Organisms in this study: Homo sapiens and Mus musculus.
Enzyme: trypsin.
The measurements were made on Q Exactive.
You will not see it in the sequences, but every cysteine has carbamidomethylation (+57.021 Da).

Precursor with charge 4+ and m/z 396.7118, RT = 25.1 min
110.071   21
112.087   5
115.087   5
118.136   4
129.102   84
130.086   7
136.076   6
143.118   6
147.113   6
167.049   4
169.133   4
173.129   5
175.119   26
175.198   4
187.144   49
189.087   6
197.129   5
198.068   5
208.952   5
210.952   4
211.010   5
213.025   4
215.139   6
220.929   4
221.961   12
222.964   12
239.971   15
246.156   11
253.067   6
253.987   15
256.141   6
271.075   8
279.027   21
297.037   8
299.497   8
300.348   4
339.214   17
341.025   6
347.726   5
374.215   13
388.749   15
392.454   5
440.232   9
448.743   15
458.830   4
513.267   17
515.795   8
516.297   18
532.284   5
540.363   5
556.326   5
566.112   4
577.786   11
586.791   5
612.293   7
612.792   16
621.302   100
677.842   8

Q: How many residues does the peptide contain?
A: Its length is 13 residues.

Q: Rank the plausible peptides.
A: KTLSEETRQHQAR
Match probability: 99%

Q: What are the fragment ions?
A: y(10) 2+ at 621.30, y(1) at 175.12, imm H at 110.07, y(8) 2+ at 513.27, y(10)-NH3 2+ at 612.79, y(7) 2+ at 448.74, y(3) at 374.22, y(2) at 246.16, y(9) 2+ at 577.79, y(7)-NH3 2+ at 440.23, y(11) 2+ at 677.84, y(7) 3+ at 299.50, y(10)-H2O 2+ at 612.29, y(4) 2+ at 256.14, prec-NH3 4+ at 392.45, imm R-NH3 at 112.09

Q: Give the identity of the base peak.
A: The peak at m/z 621.302 is assigned to y(10) 2+, which represents the last 10 residues (SEETRQHQAR), charge 2+.

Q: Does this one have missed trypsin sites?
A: 2 missed, following K1 and R8.

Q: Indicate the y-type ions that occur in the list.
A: y1, y2, y3, y4, y7, y8, y9, y10 and y11.

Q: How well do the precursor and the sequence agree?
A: Using the theoretical m/z of 396.7117, one obtains an error of +0.3 ppm.